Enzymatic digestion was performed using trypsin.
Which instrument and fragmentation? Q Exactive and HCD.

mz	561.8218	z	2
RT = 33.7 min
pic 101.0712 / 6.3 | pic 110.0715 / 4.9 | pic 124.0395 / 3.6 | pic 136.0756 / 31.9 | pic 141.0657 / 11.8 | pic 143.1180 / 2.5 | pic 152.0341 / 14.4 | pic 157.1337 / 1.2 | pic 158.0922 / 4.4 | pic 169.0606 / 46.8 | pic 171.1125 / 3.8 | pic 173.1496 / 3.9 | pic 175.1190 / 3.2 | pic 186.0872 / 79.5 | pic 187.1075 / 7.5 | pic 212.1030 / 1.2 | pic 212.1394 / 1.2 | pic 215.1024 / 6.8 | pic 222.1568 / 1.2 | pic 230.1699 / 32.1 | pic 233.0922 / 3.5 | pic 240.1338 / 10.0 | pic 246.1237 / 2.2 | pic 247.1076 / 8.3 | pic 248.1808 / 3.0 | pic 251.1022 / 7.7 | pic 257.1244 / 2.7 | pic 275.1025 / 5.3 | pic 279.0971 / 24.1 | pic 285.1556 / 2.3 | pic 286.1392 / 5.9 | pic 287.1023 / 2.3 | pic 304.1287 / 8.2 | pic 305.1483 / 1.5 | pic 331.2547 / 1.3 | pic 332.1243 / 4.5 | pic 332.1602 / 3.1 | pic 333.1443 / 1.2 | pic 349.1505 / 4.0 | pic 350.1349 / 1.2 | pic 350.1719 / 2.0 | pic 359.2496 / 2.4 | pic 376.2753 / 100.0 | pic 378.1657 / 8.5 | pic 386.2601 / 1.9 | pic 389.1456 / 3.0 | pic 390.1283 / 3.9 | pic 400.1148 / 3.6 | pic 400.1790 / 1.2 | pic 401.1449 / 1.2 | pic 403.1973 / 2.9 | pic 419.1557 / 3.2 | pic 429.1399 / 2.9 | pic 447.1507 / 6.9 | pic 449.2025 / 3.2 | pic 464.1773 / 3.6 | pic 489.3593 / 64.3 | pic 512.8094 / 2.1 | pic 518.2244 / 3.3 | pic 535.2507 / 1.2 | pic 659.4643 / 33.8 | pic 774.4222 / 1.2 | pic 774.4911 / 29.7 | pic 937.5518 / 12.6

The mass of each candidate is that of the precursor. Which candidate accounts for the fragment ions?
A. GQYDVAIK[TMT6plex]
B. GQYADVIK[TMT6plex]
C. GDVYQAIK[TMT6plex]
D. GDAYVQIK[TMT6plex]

Candidate A, GQYDVAIK[TMT6plex]. For the b and y ions, the match counts are 8 for A, 6 for B, 2 for C and 2 for D.

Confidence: high
Explained peaks:
101.0712: imm. Q
136.0756: imm. Y
143.1180: int. VA-CO
158.0922: a2
169.0606: b2-NH3
171.1125: int. VA
186.0872: b2
187.1075: int. DV-CO
215.1024: int. DV
230.1699: tag ion
251.1022: int. YD-CO
279.0971: int. YD
286.1392: int. DVA
332.1243: b3-NH3
349.1505: b3
359.2496: y1-NH3
376.2753: y1
378.1657: int. YDV
447.1507: b4-NH3
449.2025: int. YDVA
464.1773: b4
489.3593: y2
659.4643: y4
774.4911: y5
937.5518: y6